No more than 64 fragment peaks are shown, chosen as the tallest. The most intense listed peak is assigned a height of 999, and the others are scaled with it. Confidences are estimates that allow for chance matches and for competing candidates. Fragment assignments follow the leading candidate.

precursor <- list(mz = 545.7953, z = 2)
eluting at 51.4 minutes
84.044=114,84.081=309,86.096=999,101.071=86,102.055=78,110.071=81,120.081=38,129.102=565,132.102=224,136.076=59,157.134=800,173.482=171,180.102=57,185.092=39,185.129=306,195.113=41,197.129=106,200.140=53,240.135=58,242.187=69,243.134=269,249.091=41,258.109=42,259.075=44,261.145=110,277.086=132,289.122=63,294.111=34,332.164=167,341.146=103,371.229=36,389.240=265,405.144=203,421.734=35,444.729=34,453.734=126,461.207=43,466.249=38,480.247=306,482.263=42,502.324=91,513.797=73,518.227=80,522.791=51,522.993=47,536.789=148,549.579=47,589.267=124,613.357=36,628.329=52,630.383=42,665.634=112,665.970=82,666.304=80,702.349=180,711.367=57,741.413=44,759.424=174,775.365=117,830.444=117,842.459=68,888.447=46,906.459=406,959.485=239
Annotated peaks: 132.102 = y1 +L | 261.145 = y2 +E | 389.240 = y3 +K | 502.324 = y4 +L | 630.383 = y5 +Q | 759.424 = y6 +E | 906.459 = y7 +M(ox) | 453.734 = y7++ | 185.129 = b2 +AI | 332.164 = b3 +M(ox) | 461.207 = b4 +E | 589.267 = b5 +Q | 702.349 = b6 +L | 830.444 = b7 +K | 959.485 = b8 +E | 480.247 = b8++ | 243.134 = y2-H2O | 371.229 = y3-H2O | 613.357 = y5-NH3 | 741.413 = y6-H2O | 842.459 = y7-CH4SO | 888.447 = y7-H2O | 421.734 = y7-CH4SO++ | 444.729 = y7-H2O++ | 157.134 = a2 | 513.797 = prec-CH4SO++ | 536.789 = prec-H2O++ | 242.187 = int LK | 249.091 = int M(ox)E-CO | 258.109 = int EQ | 259.075 = int M(ox)E-H2O | 277.086 = int M(ox)E | 405.144 = int M(ox)EQ | 518.227 = int IM(ox)EQ | 84.044 = immonium E-H2O | 84.081 = immonium K-NH3 | 86.096 = immonium L/I | 101.071 = immonium Q | 102.055 = immonium E
Peptide call: AIM(ox)EQLKEL 99%
Formula: C47H83N11O16S
Cleavages seen: 7 of 8
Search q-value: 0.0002
Taxon: Homo sapiens
Measured neutral mass: 1089.576 Da
Residues the ladder does not order: A1-I2

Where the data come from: The sample was prepared from Homo sapiens. Protease: none. MS instrument: Orbitrap Fusion | fragmentation: HCD.